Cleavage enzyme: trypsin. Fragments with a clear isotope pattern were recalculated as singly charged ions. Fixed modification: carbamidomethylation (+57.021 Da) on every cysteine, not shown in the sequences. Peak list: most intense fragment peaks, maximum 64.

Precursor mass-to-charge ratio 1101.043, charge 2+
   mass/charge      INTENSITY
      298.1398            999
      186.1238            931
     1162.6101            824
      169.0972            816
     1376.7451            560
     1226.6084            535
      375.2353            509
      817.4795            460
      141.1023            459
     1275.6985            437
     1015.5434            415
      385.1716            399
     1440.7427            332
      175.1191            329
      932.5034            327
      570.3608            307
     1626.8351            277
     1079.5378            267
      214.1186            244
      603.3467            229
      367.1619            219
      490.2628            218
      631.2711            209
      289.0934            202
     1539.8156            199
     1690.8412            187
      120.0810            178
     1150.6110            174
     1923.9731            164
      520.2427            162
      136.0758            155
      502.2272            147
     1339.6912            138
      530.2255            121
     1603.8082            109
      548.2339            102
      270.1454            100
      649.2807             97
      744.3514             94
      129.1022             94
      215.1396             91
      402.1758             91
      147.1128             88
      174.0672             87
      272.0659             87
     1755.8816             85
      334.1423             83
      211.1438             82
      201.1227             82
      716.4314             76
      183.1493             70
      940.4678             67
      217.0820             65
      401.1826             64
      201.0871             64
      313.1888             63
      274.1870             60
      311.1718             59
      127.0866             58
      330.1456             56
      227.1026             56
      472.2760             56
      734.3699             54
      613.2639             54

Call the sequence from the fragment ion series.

The precursor ion at m/z 1101.043 carries charge 2+, so its neutral mass is 2200.071 Da.

From the C-terminus, the y series, with water plus one proton (19.018) as its origin:
y1 175.1191: +156.1013 = R
y2 274.1870: +99.0679 = V
y3 375.2353: +101.0483 = T
y4 490.2628: +115.0275 = D
y5 603.3467: +113.0839 = L/I
y6 716.4314: +113.0847 = L/I
y7 817.4795: +101.0481 = T
y8 932.5034: +115.0239 = D
y9 1079.5378: +147.0344 = M(+15.99)
y10 1226.6084: +147.0706 = F
y11 1339.6912: +113.0828 = L/I
y12 1440.7427: +101.0515 = T
y13 1603.8082: +163.0655 = Y
y14 1690.8412: +87.0330 = S
Final y -> MH+: 510.24 = an unread stretch

Start at 1.007 (a proton) and follow the b series from the N-terminus:
b2 214.1186: +213.1113 = tentatively G + R, or N + V, order unknown
b3 311.1718: +97.0532 = P

From b 311.1718, y 1690.8412 and the neutral mass: 200.07 = tentatively A + E, order unknown

What the steps support is {213.1113}P{200.07}SYTLFM(ox)DTLLDTVR; they leave the rest open. L stands for leucine or isoleucine, which have the same mass.

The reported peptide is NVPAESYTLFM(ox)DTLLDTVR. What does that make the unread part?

NV weighs 213.111, for the gap of 213.1113.
AE weighs 200.080, for the gap of 200.07.
Whole peptide: calculated 2200.072 Da, measured 2200.071.

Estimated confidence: 99%
Labelled peaks: 175.1191 -> y1, 274.1870 -> y2, 375.2353 -> y3, 490.2628 -> y4, 603.3467 -> y5, 716.4314 -> y6, 817.4795 -> y7, 932.5034 -> y8, 1079.5378 -> y9, 1226.6084 -> y10, 1339.6912 -> y11, 1440.7427 -> y12, 1603.8082 -> y13, 1690.8412 -> y14, 214.1186 -> b2, 311.1718 -> b3, 1015.5434 -> y9-64, 1162.6101 -> y10-64, 1275.6985 -> y11-64, 1376.7451 -> y12-64, 1539.8156 -> y13-64, 1626.8351 -> y14-64, 1755.8816 -> y15-64, 1923.9731 -> y17-64, 186.1238 -> a2, 298.1398 -> internal PAE, 385.1716 -> internal PAES, 548.2339 -> internal PAESY, 649.2807 -> internal PAESYT, 120.0810 -> F immonium, 136.0758 -> Y immonium